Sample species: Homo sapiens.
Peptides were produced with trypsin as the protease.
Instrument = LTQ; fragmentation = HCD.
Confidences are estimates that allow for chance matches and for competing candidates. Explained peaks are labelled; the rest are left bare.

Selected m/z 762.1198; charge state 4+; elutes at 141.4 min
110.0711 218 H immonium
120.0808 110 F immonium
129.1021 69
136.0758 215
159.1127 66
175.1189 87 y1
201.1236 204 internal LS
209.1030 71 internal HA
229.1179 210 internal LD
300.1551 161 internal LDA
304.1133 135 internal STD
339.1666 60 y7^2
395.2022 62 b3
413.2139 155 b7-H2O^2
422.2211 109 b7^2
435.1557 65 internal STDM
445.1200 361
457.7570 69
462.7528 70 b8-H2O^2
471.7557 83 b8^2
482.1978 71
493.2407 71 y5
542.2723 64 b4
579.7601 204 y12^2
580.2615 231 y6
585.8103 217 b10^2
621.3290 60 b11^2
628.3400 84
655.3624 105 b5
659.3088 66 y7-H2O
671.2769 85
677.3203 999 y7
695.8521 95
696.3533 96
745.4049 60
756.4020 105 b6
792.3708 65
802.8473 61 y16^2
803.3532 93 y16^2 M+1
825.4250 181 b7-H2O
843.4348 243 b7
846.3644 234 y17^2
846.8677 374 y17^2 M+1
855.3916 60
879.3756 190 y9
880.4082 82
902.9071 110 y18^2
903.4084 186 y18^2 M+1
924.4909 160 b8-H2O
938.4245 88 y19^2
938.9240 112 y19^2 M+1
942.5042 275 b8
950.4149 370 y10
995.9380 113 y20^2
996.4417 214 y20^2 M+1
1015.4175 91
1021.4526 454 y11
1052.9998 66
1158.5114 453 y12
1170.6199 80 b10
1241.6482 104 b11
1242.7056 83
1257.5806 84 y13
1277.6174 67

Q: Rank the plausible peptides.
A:
1) KHEFLTSVLDALSTDMVHAASDPSSSSGR | 0.99

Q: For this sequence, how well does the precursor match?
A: Calc. m/z 762.1200, error -0.3 ppm.

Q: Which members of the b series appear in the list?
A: b3, b4, b5, b6, b7, b8, b10 and b11.

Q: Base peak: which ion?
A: What appears at m/z 677.3203 is y7, namely the last 7 residues (PSSSSGR), charge 1+.